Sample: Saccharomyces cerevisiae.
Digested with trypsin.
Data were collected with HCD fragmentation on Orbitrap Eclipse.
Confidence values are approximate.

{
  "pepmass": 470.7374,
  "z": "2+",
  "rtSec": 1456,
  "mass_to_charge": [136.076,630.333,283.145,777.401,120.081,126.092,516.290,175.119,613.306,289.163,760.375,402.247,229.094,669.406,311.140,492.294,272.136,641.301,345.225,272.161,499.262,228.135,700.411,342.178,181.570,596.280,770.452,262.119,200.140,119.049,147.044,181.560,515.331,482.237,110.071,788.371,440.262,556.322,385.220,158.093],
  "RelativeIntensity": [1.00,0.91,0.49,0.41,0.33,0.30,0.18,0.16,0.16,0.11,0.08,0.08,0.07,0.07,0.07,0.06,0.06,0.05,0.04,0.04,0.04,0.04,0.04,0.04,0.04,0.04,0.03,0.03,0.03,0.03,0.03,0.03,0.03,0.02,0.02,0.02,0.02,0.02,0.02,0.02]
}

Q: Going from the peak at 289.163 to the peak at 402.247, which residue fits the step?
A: The gap amounts to 113.084; the matching residue is leucine or isoleucine (L/I) at residue mass 113.084.

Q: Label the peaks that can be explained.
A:
y1 175.119
y2 289.163
y3 402.247
y4 516.290
y5 630.333
y6 777.401
b2 311.140
y1-NH3 158.093
y2-NH3 272.136
y3-NH3 385.220
y4-NH3 499.262
y5-NH3 613.306
y6-NH3 760.375
a2 283.145
int. NI-CO 200.140
int. NI 228.135
int. NN 229.094
int. FN 262.119
int. NNI 342.178
Imm-F 120.081
Imm-Y 136.076

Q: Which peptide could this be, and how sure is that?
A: YFNNINR
Est. probability: 0.99

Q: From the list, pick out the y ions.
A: y1, y2, y3, y4, y5 and y6.

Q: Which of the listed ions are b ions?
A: b2.